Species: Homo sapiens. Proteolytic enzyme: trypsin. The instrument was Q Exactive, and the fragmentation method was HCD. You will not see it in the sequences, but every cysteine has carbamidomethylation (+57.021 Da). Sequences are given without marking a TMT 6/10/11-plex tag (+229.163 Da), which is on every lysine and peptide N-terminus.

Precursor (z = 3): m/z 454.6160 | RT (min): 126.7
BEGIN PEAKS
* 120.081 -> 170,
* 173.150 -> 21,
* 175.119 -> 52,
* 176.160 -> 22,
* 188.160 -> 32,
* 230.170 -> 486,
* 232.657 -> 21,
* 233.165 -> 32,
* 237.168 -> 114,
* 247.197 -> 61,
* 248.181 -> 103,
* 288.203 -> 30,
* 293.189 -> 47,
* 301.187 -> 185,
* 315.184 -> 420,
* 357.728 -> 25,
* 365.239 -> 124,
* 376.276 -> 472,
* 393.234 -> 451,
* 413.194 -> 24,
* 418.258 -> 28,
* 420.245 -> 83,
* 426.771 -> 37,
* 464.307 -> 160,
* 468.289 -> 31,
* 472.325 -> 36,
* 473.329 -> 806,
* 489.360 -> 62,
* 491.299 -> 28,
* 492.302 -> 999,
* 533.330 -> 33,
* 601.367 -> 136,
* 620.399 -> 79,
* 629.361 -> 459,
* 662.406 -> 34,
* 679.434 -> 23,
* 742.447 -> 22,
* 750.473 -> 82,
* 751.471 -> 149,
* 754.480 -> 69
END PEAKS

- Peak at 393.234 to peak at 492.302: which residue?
  The step is 99.068; valine (V) has residue mass 99.068 and matches it.

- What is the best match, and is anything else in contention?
  YVHLFPK
Confidence in the match: confident

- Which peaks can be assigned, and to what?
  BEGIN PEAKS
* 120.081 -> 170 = immonium F,
* 173.150 -> 21 = ?,
* 175.119 -> 52 = ?,
* 176.160 -> 22 = ?,
* 188.160 -> 32 = ?,
* 230.170 -> 486 = intact tag,
* 232.657 -> 21 = ?,
* 233.165 -> 32 = ?,
* 237.168 -> 114 = y2^2+,
* 247.197 -> 61 = ?,
* 248.181 -> 103 = ?,
* 288.203 -> 30 = ?,
* 293.189 -> 47 = ?,
* 301.187 -> 185 = ?,
* 315.184 -> 420 = b3^2+,
* 357.728 -> 25 = ?,
* 365.239 -> 124 = a1,
* 376.276 -> 472 = y1,
* 393.234 -> 451 = b1,
* 413.194 -> 24 = ?,
* 418.258 -> 28 = ?,
* 420.245 -> 83 = ?,
* 426.771 -> 37 = ?,
* 464.307 -> 160 = a2,
* 468.289 -> 31 = ?,
* 472.325 -> 36 = ?,
* 473.329 -> 806 = y2,
* 489.360 -> 62 = ?,
* 491.299 -> 28 = ?,
* 492.302 -> 999 = b2,
* 533.330 -> 33 = ?,
* 601.367 -> 136 = a3,
* 620.399 -> 79 = y3,
* 629.361 -> 459 = b3,
* 662.406 -> 34 = ?,
* 679.434 -> 23 = ?,
* 742.447 -> 22 = b4,
* 750.473 -> 82 = ?,
* 751.471 -> 149 = ?,
* 754.480 -> 69 = ?
END PEAKS

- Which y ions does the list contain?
  y1, y2 and y3.

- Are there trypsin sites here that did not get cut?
  No site was missed.

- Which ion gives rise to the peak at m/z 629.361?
  The signal at m/z 629.361 corresponds to b3, namely the first 3 residues (YVH), charge 1+.

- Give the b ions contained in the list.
  b1, b2, b3 and b4.